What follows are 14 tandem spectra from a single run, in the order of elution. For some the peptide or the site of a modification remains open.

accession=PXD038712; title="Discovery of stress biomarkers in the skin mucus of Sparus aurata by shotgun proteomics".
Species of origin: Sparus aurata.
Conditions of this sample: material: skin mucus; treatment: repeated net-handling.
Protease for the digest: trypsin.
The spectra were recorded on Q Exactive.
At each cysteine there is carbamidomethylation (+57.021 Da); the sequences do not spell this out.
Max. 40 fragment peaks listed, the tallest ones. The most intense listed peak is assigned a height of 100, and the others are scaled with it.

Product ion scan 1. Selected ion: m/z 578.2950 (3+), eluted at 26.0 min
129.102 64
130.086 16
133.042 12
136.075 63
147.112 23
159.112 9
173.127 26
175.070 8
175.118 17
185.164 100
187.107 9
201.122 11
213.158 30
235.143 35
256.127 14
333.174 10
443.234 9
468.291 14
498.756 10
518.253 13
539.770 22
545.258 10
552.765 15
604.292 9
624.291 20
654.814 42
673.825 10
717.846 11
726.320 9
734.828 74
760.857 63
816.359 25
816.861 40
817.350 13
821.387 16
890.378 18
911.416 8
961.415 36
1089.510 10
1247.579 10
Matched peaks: 185.16 [a2] | 129.10 [y1-H2O] | 760.86 [y15 2+] | 961.42 [y9] | 213.16 [b2] | 173.13 [internal LS-CO] | 147.11 [y1] | 624.29 [y12 2+] | 890.38 [y8] | 130.09 [y1-NH3] | 518.25 [y5] | 201.12 [internal LS] | 333.17 [y3] | 1247.58 [y12] | 1089.51 [y10] | 673.83 [y13 2+] | 545.26 [y10 2+] | 187.11 [internal SV] | 159.11 [internal SV-CO] | 175.07 [internal SS]
Peptide candidates:
1. VLSSVSAKAEQDNAGEK 0.99
Molecular formula: C71H121N21O29
Precursor error: -0.4 ppm
Share of listed intensity explained: 52%

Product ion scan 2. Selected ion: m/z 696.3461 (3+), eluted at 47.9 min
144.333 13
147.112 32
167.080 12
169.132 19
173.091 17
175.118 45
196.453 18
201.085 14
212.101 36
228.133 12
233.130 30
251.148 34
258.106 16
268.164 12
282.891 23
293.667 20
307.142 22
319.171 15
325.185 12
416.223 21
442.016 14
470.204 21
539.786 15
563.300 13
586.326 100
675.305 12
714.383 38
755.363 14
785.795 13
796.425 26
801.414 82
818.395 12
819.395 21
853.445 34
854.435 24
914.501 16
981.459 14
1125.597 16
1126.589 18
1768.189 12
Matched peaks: 586.33 [y6] | 801.41 [y8] | 175.12 [y1] | 714.38 [y7] | 293.67 [y6 2+] | 1125.60 [y11] | 258.11 [b3-H2O] | 914.50 [y9] | 319.17 [y3] | 563.30 [y11 2+] | 325.19 [internal PNI] | 228.13 [internal LGG] | 268.16 [internal PAV]
Peptide candidates:
1. SSTGSLGGNSNPNISQPAVGSR 0.90
Molecular formula: C83H139N29O34
Precursor error: +6.0 ppm
Share of listed intensity explained: 42%

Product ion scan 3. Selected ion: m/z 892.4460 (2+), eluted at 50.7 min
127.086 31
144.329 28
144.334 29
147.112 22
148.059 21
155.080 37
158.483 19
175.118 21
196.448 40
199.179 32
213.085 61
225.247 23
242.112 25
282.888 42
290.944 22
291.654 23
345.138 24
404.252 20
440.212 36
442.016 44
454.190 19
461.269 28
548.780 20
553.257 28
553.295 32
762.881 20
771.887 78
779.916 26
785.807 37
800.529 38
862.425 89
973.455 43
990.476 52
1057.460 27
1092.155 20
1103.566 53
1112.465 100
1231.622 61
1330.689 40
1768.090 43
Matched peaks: 862.43 [y9] | 771.89 [y15 2+] | 1231.62 [y12] | 213.09 [internal PD] | 1103.57 [y11] | 990.48 [y10] | 973.46 [y10-NH3] | 1330.69 [y13] | 155.08 [b2] | 440.21 [internal PDVQ] | 553.30 [internal PDVQI] | 127.09 [a2] | 553.26 [b6] | 461.27 [y5] | 242.11 [b3] | 345.14 [internal SQE] | 147.11 [y1] | 404.25 [y4] | 762.88 [y15-H2O 2+] | 454.19 [b5]
Peptide candidates:
1. GPSPDVQIQGSQEGGSLK 0.99
Molecular formula: C74H122N22O29
Precursor error: +1.5 ppm
Share of listed intensity explained: 55%

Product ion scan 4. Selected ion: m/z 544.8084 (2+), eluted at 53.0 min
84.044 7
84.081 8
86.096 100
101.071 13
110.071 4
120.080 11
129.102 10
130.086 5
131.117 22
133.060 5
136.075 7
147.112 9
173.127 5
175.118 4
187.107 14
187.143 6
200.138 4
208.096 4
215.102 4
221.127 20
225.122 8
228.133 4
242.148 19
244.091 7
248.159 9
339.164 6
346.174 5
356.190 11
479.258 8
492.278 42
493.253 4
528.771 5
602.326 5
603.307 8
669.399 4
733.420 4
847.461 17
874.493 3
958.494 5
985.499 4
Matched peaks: 86.10 [imm. L/I] | 492.28 [y4] | 242.15 [b2] | 847.46 [y7] | 101.07 [imm. Q] | 120.08 [imm. F] | 356.19 [b3] | 129.10 [y1-H2O] | 248.16 [y2] | 147.11 [y1] | 603.31 [y5-NH3] | 479.26 [y8-H2O 2+] | 225.12 [b2-NH3] | 84.08 [imm. K-NH3] | 84.04 [imm. Q-NH3] | 339.16 [b3-NH3] | 130.09 [y1-NH3] | 958.49 [y8-NH3] | 602.33 [y5-H2O] | 346.17 [internal PFT] | 733.42 [y6] | 228.13 [internal NI] | 200.14 [internal NI-CO]
Peptide candidates:
1. IQNIQPFTK 0.99
Molecular formula: C50H81N13O14
Precursor error: -0.3 ppm
Share of listed intensity explained: 72%

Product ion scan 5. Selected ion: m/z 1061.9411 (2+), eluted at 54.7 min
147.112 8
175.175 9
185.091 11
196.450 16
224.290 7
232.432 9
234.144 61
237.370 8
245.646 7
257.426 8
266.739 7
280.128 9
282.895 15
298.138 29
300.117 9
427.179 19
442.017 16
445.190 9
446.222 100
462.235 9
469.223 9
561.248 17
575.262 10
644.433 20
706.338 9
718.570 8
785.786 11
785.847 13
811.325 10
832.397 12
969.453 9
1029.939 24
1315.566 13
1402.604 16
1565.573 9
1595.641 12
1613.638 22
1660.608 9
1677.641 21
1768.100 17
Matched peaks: 446.22 [y4] | 234.14 [y2] | 298.14 [b3-H2O] | 1029.94 [prec-CH4SO 2+] | 1613.64 [b16-CH4SO] | 1677.64 [b16] | 427.18 [b4-H2O] | 561.25 [y5] | 1402.60 [y14] | 1315.57 [y13] | 832.40 [y8] | 969.45 [y9] | 445.19 [b4] | 300.12 [internal PDS] | 147.11 [y1]
Peptide candidates:
1. (ac)-ATTEM(ox)ESGSSDHGTLDPDSK 0.90
Molecular formula: C83H131N23O40S
Precursor error: +1.5 ppm
Share of listed intensity explained: 58%

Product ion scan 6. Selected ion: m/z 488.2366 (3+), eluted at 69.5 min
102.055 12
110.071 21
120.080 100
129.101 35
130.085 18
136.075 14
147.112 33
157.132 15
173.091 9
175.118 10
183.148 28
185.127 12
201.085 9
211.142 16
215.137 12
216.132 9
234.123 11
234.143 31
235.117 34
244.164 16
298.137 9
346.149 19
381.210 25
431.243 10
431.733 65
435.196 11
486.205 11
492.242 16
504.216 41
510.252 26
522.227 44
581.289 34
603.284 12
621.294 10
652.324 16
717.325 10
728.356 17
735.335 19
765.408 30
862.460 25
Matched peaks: 120.08 [imm. F] | 522.23 [b5] | 504.22 [b5-H2O] | 129.10 [y1-H2O] | 581.29 [y5] | 235.12 [b2] | 147.11 [y1] | 234.14 [y2] | 510.25 [y4] | 381.21 [y3] | 110.07 [imm. H] | 346.15 [b3-H2O] | 735.34 [b7] | 130.09 [y1-NH3] | 728.36 [y6] | 492.24 [y4-H2O] | 603.28 [b6-H2O] | 102.06 [imm. E] | 435.20 [b4] | 621.29 [b6] | 717.33 [b7-H2O] | 173.09 [internal EA-CO] | 298.14 [internal PEA] | 201.09 [internal EA] | 216.13 [y2-H2O]
Peptide candidates:
1. HPEASVNFAEFSK 0.99
Molecular formula: C66H95N17O21
Precursor error: -0.6 ppm
Share of listed intensity explained: 68%

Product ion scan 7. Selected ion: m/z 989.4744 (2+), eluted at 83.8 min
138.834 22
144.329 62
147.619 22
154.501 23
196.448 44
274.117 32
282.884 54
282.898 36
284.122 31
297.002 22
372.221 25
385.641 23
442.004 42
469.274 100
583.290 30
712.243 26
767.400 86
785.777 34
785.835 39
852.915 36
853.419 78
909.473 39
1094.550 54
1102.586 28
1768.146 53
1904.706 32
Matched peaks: 469.27 [y4] | 767.40 [y7] | 1094.55 [y11] | 909.47 [y9] | 852.92 [y17 2+] | 274.12 [b2] | 284.12 [internal PEG] | 372.22 [y3]
Peptide candidates:
1. SWPEGPMVNAAAPSNPPQK 0.90
Molecular formula: C87H132N24O27S
Precursor error: -3.6 ppm
Share of listed intensity explained: 38%

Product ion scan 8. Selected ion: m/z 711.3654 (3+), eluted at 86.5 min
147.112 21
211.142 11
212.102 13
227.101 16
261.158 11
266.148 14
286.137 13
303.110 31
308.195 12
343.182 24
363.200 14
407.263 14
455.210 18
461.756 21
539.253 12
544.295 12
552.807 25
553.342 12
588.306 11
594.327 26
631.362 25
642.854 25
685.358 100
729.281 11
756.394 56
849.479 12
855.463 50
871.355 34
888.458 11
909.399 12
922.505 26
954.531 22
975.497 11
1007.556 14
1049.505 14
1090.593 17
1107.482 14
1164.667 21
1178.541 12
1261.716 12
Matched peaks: 685.36 [y6] | 756.39 [y7] | 855.46 [y8] | 871.36 [b8] | 303.11 [b3] | 631.36 [y12 2+] | 343.18 [y6 2+] | 954.53 [y9] | 147.11 [y1] | 1164.67 [y11] | 455.21 [internal PELD] | 227.10 [internal PE] | 407.26 [internal PPLV] | 212.10 [internal NP] | 308.20 [internal PPL] | 1178.54 [b11] | 1261.72 [y12] | 539.25 [internal PNQQA] | 211.14 [internal PL] | 588.31 [y5]
Peptide candidates:
1. AACPELDNPPLVVAPNQQAK 0.90
Molecular formula: C92H150N26O30S
Precursor error: +0.6 ppm
Share of listed intensity explained: 62%

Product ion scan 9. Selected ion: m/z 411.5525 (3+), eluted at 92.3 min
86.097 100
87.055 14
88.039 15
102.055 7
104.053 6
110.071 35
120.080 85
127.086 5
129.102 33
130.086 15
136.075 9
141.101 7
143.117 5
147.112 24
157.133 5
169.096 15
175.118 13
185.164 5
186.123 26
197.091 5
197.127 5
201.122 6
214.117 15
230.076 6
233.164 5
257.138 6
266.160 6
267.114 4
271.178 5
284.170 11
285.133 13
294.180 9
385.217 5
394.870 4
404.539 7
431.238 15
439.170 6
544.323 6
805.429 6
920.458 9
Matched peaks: 86.10 [imm. L/I] | 120.08 [imm. F] | 110.07 [imm. H] | 129.10 [y1-H2O] | 186.12 [a2] | 147.11 [y1] | 214.12 [b2] | 130.09 [y1-NH3] | 431.24 [y3] | 88.04 [imm. D] | 87.06 [imm. N] | 285.13 [internal FH] | 284.17 [y2] | 920.46 [y7] | 544.32 [y4] | 805.43 [y6] | 230.08 [internal DN] | 266.16 [y2-H2O] | 257.14 [internal FH-CO] | 197.09 [b2-NH3]
Peptide candidates:
1. VNVDNFIFHK 0.99
Molecular formula: C58H85N15O15
Precursor error: +0.6 ppm
Share of listed intensity explained: 77%

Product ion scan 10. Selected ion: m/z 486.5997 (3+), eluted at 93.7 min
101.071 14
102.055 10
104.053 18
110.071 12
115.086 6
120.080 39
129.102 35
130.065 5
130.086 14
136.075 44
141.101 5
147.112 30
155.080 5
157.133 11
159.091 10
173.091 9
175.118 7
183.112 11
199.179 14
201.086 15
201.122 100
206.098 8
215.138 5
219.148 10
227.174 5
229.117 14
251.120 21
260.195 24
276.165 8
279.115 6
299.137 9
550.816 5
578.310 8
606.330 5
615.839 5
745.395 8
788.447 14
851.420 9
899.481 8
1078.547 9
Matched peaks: 201.12 [a2] | 129.10 [y1-H2O] | 147.11 [y1] | 260.20 [y2] | 229.12 [b2] | 101.07 [imm. Q] | 130.09 [y1-NH3] | 788.45 [y7] | 102.06 [imm. E] | 899.48 [y8-NH3] | 550.82 [y10 2+] | 606.33 [y11-H2O 2+]
Peptide candidates:
1. DLEAIQGKLDDLK 0.90
Molecular formula: C63H108N16O23
Precursor error: -0.0 ppm
Share of listed intensity explained: 46%

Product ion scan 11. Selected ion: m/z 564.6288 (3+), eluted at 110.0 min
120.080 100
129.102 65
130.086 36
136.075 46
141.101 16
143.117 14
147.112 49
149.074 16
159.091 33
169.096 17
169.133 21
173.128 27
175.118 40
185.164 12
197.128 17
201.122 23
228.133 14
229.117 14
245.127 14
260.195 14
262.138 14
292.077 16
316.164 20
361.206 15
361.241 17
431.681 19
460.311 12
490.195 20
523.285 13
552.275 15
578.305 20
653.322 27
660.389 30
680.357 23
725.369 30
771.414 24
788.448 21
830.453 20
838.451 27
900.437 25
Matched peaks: 120.08 [imm. F] | 129.10 [y1-H2O] | 147.11 [y1] | 130.09 [y1-NH3] | 660.39 [y6] | 771.41 [y7-NH3] | 788.45 [y7] | 490.20 [b5] | 316.16 [internal APF] | 361.24 [y3] | 260.20 [y2] | 460.31 [y4]
Peptide candidates:
1. MADTAPFAVQAEVTLK 0.90
Molecular formula: C75H122N18O24S
Precursor error: +2.7 ppm
Share of listed intensity explained: 41%

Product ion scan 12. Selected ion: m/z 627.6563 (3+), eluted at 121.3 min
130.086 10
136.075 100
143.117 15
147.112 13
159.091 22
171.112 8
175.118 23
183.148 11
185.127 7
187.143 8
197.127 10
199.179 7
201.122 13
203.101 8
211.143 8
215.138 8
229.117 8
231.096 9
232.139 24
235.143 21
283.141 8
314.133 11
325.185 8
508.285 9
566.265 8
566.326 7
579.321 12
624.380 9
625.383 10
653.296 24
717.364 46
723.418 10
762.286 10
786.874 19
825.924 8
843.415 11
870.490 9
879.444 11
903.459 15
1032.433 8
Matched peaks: 136.08 [imm. Y] | 653.30 [y5] | 175.12 [y1] | 903.46 [y15-H2O 2+] | 143.12 [a2] | 171.11 [b2] | 325.19 [internal PLN] | 566.27 [y4] | 1032.43 [y8] | 566.33 [internal PLNLQ]
Peptide candidates:
1. GLPLNLQIDTYSYNNR 0.90
Molecular formula: C83H129N23O27
Precursor error: +2.3 ppm
Share of listed intensity explained: 37%

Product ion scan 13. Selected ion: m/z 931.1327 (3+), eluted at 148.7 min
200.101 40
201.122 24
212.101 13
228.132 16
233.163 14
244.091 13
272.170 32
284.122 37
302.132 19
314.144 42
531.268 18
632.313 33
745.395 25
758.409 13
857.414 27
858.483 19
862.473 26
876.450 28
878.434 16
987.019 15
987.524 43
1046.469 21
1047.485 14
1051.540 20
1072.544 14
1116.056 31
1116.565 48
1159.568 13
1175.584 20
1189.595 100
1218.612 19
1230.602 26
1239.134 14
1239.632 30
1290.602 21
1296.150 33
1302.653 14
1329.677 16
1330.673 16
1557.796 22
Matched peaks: 987.52 [y8] | 632.31 [y5] | 272.17 [y2] | 1230.60 [b12] | 745.40 [y6] | 1290.60 [y11] | 1175.58 [y10] | 858.48 [y7] | 531.27 [y4] | 1330.67 [b13 iso1] | 1329.68 [b13] | 1159.57 [b11] | 244.09 [internal ADG]
Peptide candidates:
1. GFGGVRIEDDIAVTADGMELLTCVPR 0.90
Molecular formula: C119H195N33O40S2
Precursor error: +2.9 ppm
Share of listed intensity explained: 29%

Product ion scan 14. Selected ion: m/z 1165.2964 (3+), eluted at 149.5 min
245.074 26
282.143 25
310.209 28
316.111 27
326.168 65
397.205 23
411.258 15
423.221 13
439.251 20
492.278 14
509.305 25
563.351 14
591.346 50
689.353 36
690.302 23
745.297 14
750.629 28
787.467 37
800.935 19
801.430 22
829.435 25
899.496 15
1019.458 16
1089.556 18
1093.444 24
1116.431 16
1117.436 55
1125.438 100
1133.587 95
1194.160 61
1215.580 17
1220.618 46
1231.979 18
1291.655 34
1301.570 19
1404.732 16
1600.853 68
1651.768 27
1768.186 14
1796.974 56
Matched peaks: 1133.59 [y11] | 1600.85 [y16] | 1194.16 [y24 2+] | 1796.97 [y18] | 591.35 [internal PPSPIV] | 1220.62 [y12] | 689.35 [y7] | 1291.66 [y13] | 310.21 [internal PIV] | 282.14 [internal PPS] | 801.43 [y16 2+ iso1] | 800.94 [y16 2+] | 1089.56 [b10-H2O] | 1404.73 [y14] | 411.26 [internal PLIS] | 492.28 [internal PPSPI]
Peptide candidates:
1. YMSTPLISTLPPSPIVPVPVLASPSFLPAASSTR 0.60
2. none of these 0.40